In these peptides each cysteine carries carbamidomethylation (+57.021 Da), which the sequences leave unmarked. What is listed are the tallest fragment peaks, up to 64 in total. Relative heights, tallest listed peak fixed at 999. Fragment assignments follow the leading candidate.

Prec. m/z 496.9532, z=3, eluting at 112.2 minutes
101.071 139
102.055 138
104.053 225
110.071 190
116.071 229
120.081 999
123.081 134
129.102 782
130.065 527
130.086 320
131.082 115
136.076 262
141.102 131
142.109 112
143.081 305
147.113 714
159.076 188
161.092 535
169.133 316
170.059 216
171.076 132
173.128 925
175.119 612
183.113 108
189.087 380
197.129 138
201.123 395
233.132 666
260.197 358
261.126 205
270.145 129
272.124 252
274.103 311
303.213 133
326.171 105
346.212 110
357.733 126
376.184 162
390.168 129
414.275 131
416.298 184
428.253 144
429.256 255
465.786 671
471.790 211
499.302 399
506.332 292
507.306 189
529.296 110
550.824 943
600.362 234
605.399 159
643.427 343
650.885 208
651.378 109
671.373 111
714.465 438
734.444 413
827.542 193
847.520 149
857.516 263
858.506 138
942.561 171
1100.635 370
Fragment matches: 175.119: y1 +R | 303.213: y2 +K | 416.298: y3 +L | 643.427: y5 +NL | 714.465: y6 +A | 357.733: y6++ | 827.542: y7 +L | 414.275: y7++ | 942.561: y8 +D | 471.790: y8++ | 507.306: y9++ +A | 1100.635: y10 +S | 550.824: y10++ | 600.362: y11++ +V | 650.885: y12++ +T | 189.087: b2 +TS | 171.076: b2-H2O | 272.124: b3-H2O | 161.092: a2 | 274.103: internal-SAD
Potential peptides: {"TSTVSADLANLLKR": "99%"}
Theoretical neutral mass: 1487.8308 Da; Share of listed intensity explained: 32%; Organism: Homo sapiens; Observed mass: 1487.838 Da; Order not shown by the fragments: T1-S2, N10-L11

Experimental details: The sample material stems from Homo sapiens. Conditions of this sample: strain: primary erythroid progenitor (CFU-E) cells; material: whole cell lysate; clinical group: healthy donor; treatment: unstimulated, growth factor deprived; method: label-free LC-MS/MS, Q Exactive. Proteins were proteolysed with trypsin. Fragmentation used: HCD.